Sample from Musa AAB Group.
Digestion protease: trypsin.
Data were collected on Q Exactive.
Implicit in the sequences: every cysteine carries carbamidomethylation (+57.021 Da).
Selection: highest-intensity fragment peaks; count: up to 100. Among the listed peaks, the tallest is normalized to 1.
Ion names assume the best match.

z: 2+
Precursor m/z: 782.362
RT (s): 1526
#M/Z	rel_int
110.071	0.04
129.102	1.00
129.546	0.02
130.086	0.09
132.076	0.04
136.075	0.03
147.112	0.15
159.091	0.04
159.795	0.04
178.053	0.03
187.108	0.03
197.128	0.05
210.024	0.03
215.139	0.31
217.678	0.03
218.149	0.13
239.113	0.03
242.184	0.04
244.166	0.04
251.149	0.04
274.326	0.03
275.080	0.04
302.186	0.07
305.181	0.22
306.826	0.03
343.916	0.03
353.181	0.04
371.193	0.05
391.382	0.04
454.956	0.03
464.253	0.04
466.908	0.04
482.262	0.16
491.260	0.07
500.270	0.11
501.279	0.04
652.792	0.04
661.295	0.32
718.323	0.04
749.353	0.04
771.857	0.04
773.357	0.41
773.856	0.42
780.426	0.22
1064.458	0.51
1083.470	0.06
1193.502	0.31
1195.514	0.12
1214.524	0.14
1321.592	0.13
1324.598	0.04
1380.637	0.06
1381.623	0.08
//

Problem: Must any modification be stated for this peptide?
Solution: Modifications to report: none.

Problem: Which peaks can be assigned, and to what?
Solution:
147.112 → y1
218.149 → y2
305.181 → y3
491.260 → y4
749.353 → y6
1064.458 → y9
1193.502 → y10
1321.592 → y11
661.295 → y11++
500.270 → b4
129.102 → y1-H2O
130.086 → y1-NH3
652.792 → y11-NH3++
482.262 → b4-H2O
215.139 → a2
773.357 → precursor-H2O++
773.856 → precursor-NH3++
242.184 → internal-IK
159.091 → Imm-W

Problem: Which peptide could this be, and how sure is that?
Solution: EIKEGEEEEWSAK
Certainty: secure, 99%

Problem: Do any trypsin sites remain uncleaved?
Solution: 1 altogether: after K3.

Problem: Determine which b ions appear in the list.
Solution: b4.